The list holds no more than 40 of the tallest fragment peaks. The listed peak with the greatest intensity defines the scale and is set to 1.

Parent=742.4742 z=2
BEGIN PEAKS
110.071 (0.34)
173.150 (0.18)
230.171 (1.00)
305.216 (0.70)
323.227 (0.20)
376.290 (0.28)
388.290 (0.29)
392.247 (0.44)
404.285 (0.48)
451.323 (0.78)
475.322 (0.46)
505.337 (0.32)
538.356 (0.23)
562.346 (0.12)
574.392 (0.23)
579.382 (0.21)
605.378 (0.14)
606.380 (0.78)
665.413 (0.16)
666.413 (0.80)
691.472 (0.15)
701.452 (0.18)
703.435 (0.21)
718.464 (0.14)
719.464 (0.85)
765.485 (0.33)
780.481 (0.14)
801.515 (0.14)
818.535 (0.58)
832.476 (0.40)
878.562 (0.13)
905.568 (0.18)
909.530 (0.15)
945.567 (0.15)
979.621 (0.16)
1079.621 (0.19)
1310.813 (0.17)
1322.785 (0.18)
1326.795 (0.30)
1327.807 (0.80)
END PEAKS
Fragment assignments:
  305.216 intact tag
  392.247 b1
  451.323 y1
  505.337 b2
  562.346 y2-NH3
  579.382 y2
  606.380 b3
  666.413 y3
  691.472 a4
  701.452 b4-H2O
  719.464 b4
  765.485 y4
  818.535 b5
  878.562 y5
  905.568 b6
  979.621 y6
Best match: [+304.2071]-SLTLVSQK[+304.2071] (prob. 99%)
PTMs: a TMTpro tag on the N-terminus and a TMTpro tag on K8; Matched intensity: 49%; Bond coverage: 7 of 7; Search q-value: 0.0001; Protein: Large neutral amino acids transporter small subunit 2 (Slc7a8, Q9QXW9); Organism: Mus musculus; Measured neutral mass: 1482.934 Da; Stretches of unproven order: none
Probably mixed in: [+304.2071]-VAVEELSK[+304.2071], charge 2, m/z 741.96; its peaks: b2 475.322, y2 538.356, b3 574.392, b4 703.435, y4 780.481, b5 832.476, y5 909.530, b6 945.567

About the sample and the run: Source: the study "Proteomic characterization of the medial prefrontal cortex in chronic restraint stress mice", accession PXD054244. Taxon: Mus musculus. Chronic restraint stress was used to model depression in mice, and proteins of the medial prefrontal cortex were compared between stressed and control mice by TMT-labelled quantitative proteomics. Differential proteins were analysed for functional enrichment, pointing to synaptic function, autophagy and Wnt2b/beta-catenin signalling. Conditions of this sample: material: medial prefrontal cortex. Protein cleavage by trypsin. The instrument in this experiment was Orbitrap Fusion Lumos.